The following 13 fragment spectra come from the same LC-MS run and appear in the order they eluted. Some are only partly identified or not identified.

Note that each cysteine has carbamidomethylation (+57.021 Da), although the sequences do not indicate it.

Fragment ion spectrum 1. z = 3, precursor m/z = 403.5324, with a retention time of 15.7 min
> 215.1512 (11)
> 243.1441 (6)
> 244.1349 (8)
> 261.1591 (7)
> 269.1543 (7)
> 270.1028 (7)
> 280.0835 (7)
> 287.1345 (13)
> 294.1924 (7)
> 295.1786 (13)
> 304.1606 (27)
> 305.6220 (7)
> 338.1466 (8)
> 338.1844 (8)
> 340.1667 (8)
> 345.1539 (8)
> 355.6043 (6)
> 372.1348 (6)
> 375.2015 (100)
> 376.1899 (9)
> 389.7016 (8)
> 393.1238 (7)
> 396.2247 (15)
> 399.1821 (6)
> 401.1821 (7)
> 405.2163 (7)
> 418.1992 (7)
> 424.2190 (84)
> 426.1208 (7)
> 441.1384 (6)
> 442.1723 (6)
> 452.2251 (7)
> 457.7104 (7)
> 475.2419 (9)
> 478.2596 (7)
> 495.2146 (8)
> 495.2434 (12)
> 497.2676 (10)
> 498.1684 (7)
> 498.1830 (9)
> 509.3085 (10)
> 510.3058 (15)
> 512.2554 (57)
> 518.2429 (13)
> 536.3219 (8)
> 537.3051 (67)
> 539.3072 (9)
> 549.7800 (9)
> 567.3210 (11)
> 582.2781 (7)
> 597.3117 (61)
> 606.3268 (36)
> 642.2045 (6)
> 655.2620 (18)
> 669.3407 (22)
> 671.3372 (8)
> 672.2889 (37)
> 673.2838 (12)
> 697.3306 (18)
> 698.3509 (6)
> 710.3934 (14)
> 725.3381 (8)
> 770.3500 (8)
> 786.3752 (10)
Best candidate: no confident match

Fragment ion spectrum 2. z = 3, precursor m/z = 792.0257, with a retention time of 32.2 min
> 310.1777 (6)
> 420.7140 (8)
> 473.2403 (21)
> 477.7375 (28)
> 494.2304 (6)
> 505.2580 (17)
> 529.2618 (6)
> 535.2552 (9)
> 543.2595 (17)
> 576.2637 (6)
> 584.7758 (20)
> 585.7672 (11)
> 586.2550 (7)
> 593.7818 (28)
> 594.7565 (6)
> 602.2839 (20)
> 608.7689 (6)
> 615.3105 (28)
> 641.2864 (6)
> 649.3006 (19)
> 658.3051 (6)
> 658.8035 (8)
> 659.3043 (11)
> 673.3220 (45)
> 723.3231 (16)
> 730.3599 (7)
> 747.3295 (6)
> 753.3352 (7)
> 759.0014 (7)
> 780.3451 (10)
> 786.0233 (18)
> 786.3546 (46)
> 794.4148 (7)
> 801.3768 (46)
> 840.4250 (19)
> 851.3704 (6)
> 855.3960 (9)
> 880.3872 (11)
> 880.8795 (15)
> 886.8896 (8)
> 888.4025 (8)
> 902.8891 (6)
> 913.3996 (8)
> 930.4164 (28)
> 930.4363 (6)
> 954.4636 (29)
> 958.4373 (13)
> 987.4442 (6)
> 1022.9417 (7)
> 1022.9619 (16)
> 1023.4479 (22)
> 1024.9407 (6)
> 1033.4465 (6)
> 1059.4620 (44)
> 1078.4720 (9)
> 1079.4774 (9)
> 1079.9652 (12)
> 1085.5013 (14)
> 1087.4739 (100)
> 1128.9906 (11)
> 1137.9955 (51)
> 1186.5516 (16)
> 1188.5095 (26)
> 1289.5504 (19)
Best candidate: no peptide assigned

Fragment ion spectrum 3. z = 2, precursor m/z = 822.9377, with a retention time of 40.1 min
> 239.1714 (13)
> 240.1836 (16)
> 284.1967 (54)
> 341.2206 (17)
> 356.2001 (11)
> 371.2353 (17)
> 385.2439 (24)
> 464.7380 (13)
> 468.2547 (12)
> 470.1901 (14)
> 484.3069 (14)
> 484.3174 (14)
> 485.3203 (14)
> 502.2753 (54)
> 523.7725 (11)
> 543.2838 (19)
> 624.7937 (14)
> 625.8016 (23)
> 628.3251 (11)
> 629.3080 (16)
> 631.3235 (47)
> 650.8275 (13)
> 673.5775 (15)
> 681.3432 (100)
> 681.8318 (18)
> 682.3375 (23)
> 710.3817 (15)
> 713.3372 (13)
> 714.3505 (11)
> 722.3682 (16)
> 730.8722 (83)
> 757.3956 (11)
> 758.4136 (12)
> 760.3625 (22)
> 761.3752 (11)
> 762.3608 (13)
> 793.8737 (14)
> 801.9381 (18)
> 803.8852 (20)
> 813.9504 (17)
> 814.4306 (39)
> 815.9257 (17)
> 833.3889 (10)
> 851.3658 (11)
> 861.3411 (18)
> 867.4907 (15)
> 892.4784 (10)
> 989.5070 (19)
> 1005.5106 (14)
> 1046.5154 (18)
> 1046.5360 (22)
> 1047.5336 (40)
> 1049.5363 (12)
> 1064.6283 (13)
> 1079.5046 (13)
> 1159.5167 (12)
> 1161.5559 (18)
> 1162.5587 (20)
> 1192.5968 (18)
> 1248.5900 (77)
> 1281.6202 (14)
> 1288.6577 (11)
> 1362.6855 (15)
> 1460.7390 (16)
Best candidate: unassigned

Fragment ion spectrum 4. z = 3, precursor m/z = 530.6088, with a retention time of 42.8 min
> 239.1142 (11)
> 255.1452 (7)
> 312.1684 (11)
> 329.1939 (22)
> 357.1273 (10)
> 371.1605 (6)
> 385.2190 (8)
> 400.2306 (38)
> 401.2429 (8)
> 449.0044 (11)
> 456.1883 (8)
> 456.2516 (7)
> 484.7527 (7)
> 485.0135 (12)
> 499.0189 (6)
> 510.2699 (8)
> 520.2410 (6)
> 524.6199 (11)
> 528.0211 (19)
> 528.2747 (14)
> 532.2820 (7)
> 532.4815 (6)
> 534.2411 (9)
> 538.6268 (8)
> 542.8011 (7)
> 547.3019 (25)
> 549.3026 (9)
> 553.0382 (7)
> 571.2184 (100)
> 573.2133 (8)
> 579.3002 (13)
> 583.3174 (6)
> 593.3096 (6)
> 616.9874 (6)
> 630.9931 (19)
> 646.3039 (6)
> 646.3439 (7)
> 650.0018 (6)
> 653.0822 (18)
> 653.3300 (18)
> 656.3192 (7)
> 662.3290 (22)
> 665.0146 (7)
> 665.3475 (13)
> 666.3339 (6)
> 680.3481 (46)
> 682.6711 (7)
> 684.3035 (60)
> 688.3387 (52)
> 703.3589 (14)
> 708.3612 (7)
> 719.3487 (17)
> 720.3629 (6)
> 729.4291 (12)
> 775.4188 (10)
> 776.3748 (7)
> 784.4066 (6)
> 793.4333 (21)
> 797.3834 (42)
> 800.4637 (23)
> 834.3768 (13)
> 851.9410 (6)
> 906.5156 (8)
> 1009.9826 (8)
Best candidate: QMDVD(-h2o)ILITGHTHK - low; or QMD(-h2o)VDILITGHTHK - low
Annotation (best match):
ion	m/z
y3	385.2190
b4-18	456.1883
b5	571.2184
y5	579.3002
y6	680.3481
b6	684.3035
y7-18	775.4188
y7	793.4333
b7	797.3834
y8	906.5156

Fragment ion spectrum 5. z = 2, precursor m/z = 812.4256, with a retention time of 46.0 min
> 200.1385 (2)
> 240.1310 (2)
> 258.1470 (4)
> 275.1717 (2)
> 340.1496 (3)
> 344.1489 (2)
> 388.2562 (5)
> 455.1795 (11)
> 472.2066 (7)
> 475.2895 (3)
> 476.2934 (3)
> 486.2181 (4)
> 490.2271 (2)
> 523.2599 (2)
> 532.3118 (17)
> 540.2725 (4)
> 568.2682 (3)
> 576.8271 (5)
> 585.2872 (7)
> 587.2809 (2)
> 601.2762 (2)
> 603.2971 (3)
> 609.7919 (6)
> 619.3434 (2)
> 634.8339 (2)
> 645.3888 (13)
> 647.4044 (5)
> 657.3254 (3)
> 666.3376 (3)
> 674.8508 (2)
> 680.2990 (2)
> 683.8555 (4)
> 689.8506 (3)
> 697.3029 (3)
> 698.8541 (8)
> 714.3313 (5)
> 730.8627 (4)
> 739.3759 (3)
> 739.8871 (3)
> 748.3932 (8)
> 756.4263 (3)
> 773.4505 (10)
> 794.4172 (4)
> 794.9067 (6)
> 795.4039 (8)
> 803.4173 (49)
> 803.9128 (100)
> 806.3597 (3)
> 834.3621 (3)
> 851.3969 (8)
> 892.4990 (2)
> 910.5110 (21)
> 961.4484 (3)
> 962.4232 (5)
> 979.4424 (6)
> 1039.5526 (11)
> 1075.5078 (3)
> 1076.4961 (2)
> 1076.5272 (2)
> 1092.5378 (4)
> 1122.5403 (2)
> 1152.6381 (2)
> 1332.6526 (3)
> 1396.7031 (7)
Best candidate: not identified

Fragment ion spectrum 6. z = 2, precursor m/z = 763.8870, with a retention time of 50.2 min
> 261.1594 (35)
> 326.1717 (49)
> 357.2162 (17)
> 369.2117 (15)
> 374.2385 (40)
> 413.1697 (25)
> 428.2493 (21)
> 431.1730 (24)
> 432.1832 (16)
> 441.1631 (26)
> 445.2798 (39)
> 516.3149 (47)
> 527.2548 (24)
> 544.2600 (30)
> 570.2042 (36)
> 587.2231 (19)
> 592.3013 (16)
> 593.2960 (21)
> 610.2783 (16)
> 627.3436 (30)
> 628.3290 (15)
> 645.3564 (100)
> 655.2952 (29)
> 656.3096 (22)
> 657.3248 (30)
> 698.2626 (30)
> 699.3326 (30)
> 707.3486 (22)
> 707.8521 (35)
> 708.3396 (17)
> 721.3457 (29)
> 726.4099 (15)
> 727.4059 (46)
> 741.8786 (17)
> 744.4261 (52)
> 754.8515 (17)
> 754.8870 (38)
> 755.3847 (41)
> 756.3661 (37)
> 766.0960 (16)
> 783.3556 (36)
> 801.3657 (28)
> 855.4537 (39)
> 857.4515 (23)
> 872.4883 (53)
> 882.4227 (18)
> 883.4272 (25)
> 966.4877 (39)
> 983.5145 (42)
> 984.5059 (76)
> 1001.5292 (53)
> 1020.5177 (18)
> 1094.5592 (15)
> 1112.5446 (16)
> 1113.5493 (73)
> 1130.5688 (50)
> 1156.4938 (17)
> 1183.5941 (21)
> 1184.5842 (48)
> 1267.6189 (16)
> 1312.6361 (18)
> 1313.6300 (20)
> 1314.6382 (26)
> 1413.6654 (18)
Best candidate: LTEAEE(-h2o)QVEAALNK - moderate; or LTEAE(-h2o)EQVEAALNK - very low
Annotation (best match):
ion	m/z
y2	261.1594
b3-18	326.1717
y3-17	357.2162
y3	374.2385
y4-17	428.2493
int. EAEE(-h2o)	441.1631
y4	445.2798
y5	516.3149
b5	544.2600
y11^2	592.3013
y6-18	627.3436
y6-17	628.3290
y6	645.3564
b6	655.2952
y13^2	707.3486
y13^2 iso1	707.8521
y7-18	726.4099
y7-17	727.4059
y7	744.4261
precursor-18^2	754.8870
precursor-17^2	755.3847
b7	783.3556
y8-17	855.4537
y8	872.4883
b8	882.4227
y9-17	966.4877
y9	983.5145
y10-18	1094.5592
y10	1112.5446
y11	1183.5941
y12	1312.6361
y12 iso1	1313.6300
y12 iso2	1314.6382

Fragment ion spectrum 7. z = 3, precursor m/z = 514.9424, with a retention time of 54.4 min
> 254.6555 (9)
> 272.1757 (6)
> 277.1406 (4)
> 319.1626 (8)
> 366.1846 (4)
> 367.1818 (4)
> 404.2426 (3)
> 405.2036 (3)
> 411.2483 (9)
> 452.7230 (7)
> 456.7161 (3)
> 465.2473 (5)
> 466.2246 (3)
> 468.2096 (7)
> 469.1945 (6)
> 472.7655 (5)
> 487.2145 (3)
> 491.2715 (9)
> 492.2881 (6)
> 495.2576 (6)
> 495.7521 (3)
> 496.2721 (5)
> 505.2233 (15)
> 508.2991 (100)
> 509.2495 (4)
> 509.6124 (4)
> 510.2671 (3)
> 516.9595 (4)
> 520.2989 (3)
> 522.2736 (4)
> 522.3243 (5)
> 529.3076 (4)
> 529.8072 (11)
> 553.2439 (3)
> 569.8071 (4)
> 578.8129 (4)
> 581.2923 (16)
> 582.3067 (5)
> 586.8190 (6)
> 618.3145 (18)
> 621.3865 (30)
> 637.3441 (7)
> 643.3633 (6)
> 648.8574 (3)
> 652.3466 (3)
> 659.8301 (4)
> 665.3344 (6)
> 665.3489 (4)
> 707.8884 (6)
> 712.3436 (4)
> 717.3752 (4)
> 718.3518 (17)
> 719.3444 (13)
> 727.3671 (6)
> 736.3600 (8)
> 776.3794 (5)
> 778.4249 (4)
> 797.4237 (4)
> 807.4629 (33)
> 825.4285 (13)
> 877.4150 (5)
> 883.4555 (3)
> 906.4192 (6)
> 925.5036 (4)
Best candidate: QELDLHWIPVHR - very high
Formula: C71H107N21O18; Mass error: -3.2 ppm; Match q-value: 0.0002
Annotation:
ion	m/z
y4^2	254.6555
y6^2	404.2426
y3	411.2483
b7-18^2	452.7230
b4-18	468.2096
b4-17	469.1945
y7^2	472.7655
y4-17	491.2715
y4	508.2991
y8^2	529.3076
b5-18	581.2923
y9^2	586.8190
y5	621.3865
y10^2	643.3633
y11^2	707.8884
b6-18	718.3518
b6-17	719.3444
b6	736.3600
y6	807.4629

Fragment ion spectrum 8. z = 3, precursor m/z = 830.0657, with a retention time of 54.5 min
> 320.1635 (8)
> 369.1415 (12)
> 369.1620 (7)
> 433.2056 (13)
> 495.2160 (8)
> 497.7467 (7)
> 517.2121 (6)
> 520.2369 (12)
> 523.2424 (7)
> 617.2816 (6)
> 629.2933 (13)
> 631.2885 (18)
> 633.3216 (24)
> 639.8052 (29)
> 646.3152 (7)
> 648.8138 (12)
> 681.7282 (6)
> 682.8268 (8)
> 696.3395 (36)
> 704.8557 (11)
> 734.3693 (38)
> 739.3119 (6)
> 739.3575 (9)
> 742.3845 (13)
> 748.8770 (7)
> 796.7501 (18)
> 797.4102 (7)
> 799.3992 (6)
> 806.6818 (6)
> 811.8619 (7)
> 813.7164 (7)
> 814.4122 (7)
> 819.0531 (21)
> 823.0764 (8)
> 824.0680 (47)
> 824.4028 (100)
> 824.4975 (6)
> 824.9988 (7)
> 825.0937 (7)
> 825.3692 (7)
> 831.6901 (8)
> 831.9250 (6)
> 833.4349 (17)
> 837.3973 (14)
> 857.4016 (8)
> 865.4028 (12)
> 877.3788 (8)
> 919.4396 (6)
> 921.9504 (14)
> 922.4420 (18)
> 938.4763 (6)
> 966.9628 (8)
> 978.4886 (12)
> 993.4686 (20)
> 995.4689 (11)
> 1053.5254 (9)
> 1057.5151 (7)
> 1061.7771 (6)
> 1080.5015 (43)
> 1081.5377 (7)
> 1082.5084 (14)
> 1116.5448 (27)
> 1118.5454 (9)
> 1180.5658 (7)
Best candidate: QQEFLLGHNNNISCVTISNN(deam)GK - high; or QQEFLLGHNNNISCVTISN(deam)NGK - very low
Formula: C104H166N32O37S; Mass error: -2.4 ppm
Annotation (best match):
ion	m/z
b3-17	369.1415
y4	433.2056
y5	520.2369
b5-17	629.2933
y6	633.3216
b11-17^2	639.8052
b5	646.3152
b12-17^2	696.3395
b12^2	704.8557
y7	734.3693
b13-18^2	739.3575
b6-17	742.3845
b7-17	799.3992
precursor-18^3	824.0680
precursor-17^3	824.4028
y8	833.4349
y16^2	865.4028
b16-18^2	919.4396
y17^2	921.9504
y18^2	978.4886
y9	993.4686
y10	1080.5015
y20^2	1116.5448
y21^2	1180.5658

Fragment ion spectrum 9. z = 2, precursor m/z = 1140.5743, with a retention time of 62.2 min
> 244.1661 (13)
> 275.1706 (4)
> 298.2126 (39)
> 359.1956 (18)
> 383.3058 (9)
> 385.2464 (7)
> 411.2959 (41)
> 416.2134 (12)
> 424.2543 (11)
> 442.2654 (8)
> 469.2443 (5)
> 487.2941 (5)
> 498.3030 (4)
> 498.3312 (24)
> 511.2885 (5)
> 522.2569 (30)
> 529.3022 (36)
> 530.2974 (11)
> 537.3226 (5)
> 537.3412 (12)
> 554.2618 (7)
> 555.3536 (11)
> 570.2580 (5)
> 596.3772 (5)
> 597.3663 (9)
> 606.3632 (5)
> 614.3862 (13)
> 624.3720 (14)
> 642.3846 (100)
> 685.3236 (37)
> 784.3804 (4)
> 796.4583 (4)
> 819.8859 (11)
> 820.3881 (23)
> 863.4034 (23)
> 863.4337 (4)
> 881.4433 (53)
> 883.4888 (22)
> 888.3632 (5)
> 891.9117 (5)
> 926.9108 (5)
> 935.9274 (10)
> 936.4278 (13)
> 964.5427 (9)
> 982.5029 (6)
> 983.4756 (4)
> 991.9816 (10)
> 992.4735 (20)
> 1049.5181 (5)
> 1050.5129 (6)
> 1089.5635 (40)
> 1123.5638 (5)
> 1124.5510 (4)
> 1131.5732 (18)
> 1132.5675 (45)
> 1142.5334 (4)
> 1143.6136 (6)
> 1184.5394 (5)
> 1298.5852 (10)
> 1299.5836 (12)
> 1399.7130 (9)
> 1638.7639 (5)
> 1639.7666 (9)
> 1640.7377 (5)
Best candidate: AIIISGSPGSVNDSTPVYYDPK - moderate
Annotation:
ion	m/z
y2	244.1661
b3	298.2126
y3	359.1956
b4	411.2959
b5	498.3312
y4	522.2569
b6-18	537.3412
b6	555.3536
a7	614.3862
b7-18	624.3720
b7	642.3846
y5	685.3236
y6	784.3804
b9	796.4583
y15^2	819.8859
y16^2	863.4034
y7-18	863.4337
y7	881.4433
b10	883.4888
y17^2	891.9117
y18-17^2	926.9108
b11-18	964.5427
y8	982.5029
y19-17^2	983.4756
y19^2	991.9816
precursor-18^2	1131.5732
y10	1184.5394
y11	1298.5852
y11 iso1	1299.5836
b15	1399.7130
y15	1638.7639
y15 iso1	1639.7666

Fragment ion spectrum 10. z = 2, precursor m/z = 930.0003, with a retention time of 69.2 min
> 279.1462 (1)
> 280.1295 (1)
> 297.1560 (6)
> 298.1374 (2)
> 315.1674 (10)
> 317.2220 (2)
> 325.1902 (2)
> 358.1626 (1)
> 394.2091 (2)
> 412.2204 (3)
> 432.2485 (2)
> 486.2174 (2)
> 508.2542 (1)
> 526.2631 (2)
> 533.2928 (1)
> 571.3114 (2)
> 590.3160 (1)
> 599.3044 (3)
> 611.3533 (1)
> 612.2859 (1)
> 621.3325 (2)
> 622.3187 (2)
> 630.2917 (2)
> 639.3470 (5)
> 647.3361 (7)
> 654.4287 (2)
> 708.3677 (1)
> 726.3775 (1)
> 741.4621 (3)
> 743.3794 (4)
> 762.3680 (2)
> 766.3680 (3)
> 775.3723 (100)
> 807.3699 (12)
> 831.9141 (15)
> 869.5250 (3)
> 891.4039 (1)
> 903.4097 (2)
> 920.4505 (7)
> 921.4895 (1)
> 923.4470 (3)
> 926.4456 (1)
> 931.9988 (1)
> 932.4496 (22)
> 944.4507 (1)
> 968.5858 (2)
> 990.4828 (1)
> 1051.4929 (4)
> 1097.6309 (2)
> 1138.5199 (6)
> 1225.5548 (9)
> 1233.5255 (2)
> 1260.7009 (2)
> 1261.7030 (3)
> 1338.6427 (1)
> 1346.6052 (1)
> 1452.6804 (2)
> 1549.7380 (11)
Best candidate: unknown

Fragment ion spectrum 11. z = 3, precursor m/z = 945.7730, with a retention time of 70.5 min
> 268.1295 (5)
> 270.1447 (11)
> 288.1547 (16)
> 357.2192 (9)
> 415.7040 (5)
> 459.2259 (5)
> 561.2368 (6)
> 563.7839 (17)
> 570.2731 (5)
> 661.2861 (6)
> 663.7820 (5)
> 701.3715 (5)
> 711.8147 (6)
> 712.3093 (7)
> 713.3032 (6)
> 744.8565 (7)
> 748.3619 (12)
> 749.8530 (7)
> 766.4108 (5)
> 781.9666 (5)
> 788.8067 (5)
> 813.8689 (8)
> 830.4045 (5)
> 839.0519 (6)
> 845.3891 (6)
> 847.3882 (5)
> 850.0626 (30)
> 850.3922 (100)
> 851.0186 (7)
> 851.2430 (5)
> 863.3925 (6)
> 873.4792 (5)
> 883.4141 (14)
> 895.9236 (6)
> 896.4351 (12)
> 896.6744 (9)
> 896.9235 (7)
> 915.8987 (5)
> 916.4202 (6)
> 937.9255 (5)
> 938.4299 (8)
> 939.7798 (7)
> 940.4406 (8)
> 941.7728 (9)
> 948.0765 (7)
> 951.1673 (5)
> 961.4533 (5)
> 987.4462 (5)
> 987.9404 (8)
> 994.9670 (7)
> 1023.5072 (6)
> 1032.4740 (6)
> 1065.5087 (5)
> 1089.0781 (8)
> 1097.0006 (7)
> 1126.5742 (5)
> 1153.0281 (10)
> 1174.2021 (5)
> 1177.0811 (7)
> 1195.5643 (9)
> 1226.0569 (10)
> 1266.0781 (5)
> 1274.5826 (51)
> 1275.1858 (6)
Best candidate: STVPFNS(fo)SICVVCETPLSPEYQHR - very low; or STVPFNSS(fo)ICVVCETPLSPEYQHR - very low
Annotation (best match):
ion	m/z
b3-18	270.1447
b3	288.1547
y9^2	563.7839
y7	916.4202
y15^2	937.9255
y15^2 iso1	938.4299
precursor-18^3	939.7798
b9	961.4533
y9	1126.5742
y20^2	1226.0569
y21-17^2	1266.0781
y21^2	1274.5826

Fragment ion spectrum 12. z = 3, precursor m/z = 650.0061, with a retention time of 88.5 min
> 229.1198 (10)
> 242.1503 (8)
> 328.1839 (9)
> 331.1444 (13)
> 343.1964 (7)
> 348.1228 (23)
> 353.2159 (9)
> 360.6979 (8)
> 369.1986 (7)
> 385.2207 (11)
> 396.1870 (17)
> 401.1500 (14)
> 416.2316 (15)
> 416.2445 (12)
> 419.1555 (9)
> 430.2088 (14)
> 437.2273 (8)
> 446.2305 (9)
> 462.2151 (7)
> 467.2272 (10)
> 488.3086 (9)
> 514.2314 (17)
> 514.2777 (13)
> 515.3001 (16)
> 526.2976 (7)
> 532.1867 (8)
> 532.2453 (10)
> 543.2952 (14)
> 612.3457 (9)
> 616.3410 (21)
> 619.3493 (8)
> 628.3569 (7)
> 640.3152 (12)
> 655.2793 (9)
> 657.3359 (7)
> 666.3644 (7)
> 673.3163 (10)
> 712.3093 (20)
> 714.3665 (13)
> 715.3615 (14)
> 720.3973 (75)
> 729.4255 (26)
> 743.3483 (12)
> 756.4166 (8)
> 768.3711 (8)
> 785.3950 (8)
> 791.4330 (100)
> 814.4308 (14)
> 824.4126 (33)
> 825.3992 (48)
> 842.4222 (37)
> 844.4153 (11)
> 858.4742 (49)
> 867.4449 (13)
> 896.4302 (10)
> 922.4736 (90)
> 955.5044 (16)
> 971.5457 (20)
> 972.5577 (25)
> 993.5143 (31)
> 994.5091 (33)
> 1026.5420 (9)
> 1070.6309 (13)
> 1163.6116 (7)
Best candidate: IGCLVNGAGLAMATMDIIK - very high
Formula: C83H146N22O25S3; Mass error: -1.4 ppm; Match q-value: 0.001
Annotation:
ion	m/z
int. DI	229.1198
int. AGL	242.1503
b3	331.1444
int. TMD	348.1228
y6^2	360.6979
y4	488.3086
a5	515.3001
b5	543.2952
y5	619.3493
b6-17	640.3152
b6	657.3359
b7	714.3665
y6	720.3973
b8-17	768.3711
b8	785.3950
y7	791.4330
a9	814.4308
b9-18	824.4126
b9-17	825.3992
b9	842.4222
y8	922.4736
b10	955.5044
y9	993.5143
y9 iso1	994.5091
b11	1026.5420
y11	1163.6116

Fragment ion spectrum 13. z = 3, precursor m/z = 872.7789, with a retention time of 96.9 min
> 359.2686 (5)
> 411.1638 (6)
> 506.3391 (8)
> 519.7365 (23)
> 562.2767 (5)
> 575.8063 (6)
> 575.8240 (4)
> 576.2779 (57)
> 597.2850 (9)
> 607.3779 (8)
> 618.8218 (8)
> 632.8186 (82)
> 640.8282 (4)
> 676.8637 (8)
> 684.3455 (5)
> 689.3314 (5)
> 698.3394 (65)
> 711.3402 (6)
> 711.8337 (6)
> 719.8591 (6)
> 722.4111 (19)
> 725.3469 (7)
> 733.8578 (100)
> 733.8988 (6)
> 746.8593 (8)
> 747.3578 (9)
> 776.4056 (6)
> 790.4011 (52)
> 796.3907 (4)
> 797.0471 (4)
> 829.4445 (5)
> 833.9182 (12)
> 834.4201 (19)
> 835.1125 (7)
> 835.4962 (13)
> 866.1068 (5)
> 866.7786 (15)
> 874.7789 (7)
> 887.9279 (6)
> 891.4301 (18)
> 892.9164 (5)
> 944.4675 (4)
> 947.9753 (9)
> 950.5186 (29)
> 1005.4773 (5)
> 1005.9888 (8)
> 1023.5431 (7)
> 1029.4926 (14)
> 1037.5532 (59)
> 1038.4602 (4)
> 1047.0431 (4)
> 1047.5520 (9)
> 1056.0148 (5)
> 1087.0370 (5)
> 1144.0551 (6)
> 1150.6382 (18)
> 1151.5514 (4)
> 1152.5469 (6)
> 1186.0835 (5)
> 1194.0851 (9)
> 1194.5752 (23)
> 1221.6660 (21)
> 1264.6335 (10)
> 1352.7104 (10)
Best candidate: not identified

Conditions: Taxonomy: Adineta vaga. Sample conditions: material: whole animal soluble protein extract. For digestion, trypsin was used. For these measurements the instrument was timsTOF Pro.